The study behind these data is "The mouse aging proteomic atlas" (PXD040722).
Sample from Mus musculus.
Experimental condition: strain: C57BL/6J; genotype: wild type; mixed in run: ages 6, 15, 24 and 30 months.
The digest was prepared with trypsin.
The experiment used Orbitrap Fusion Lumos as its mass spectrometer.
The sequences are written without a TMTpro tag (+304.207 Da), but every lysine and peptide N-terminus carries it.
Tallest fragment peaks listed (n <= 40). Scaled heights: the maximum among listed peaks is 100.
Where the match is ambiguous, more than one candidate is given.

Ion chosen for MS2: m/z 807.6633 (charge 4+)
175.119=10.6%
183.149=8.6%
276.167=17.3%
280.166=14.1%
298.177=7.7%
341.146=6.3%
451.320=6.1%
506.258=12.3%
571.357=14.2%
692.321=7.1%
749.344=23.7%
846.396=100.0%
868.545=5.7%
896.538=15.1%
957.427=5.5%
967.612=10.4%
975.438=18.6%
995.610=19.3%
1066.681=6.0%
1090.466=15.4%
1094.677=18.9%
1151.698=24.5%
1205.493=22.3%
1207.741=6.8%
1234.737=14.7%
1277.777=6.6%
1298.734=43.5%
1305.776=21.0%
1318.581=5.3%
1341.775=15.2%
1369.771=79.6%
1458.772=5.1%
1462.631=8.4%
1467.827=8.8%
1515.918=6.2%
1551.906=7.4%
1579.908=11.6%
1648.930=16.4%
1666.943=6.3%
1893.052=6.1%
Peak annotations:
ion	m/z
y1 +R	175.119
y2 +T	276.167
y4 +TE	506.258
y6 +GE	692.321
y7 +G	749.344
y8 +P	846.396
y9 +E	975.438
y10 +D	1090.466
y11 +D	1205.493
y12 +L	1318.581
y14 +GS	1462.631
b5	896.538
b6 +V	995.610
b7 +V	1094.677
b8 +G	1151.698
b9 +M(+15.99)	1298.734
b10 +A	1369.771
b12 +PL	1579.908
b13 +S	1666.943
y9-H2O	957.427
b9-CH4SO	1234.737
b10-CH4SO	1305.776
b12-CH4SO	1515.918
b13-H2O	1648.930
a5	868.545
a6	967.612
a7	1066.681
a10	1341.775
a12	1551.906
int. PLS-H2O	280.166
int. PLS	298.177
int. EPGG	341.146
Putative peptide: RLGQHVVGM(+15.99)APLSVGSLDDEPGGETETR, very strong
Modifications: oxidation on M9 | Formula: C129[13C]7H224N38[15N]2O48S | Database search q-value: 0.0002 | Protein match: Elongation factor Ts, mitochondrial (Tsfm, Q9CZR8) | Protein positions: 254-281 | Protein's organism: Mus musculus | Residues whose order the peaks leave open: R1-H5, P11-L12, G15-S16, G23-E24, T25-E26